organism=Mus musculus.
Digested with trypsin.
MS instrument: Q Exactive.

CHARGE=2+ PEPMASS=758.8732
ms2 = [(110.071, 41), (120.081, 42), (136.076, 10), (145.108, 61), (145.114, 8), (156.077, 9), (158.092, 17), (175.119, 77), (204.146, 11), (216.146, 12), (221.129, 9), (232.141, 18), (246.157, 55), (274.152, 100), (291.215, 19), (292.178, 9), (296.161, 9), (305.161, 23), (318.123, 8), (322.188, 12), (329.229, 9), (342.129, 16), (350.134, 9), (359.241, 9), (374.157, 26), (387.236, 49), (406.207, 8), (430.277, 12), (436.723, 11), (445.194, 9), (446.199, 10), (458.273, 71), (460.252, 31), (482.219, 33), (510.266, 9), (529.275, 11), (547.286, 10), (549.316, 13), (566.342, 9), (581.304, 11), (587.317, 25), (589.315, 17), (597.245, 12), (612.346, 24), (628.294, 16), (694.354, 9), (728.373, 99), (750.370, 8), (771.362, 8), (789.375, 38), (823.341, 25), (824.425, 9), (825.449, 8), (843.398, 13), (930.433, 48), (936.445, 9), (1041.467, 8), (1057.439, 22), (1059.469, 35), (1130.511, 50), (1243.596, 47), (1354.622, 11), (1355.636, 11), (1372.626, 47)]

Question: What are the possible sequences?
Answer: [iTRAQ4plex]-ELAESDFASTFR (99%)

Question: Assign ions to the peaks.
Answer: 120.081 (immonium F); 145.108 (intact tag); 158.092 (y1-NH3); 175.119 (y1); 246.157 (a1); 274.152 (b1); 305.161 (y2-NH3); 322.188 (y2); 350.134 (int(SDF)); 359.241 (a2); 387.236 (b2); 406.207 (y3-NH3); 430.277 (a3); 458.273 (b3); 510.266 (y4); 581.304 (y5); 587.317 (b4); 728.373 (y6); 771.362 (b6-H2O); 789.375 (b6); 843.398 (y7); 930.433 (y8); 936.445 (b7); 1041.467 (y9-H2O); 1059.469 (y9); 1130.511 (y10); 1243.596 (y11)

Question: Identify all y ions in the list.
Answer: y1, y2, y4, y5, y6, y7, y8, y9, y10 and y11.

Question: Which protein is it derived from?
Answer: COP9 signalosome complex subunit 7a (Cops7a, Q9CZ04), residues 54 to 65.

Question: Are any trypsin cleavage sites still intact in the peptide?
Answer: None present.

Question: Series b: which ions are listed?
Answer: b1, b2, b3, b4, b6 and b7.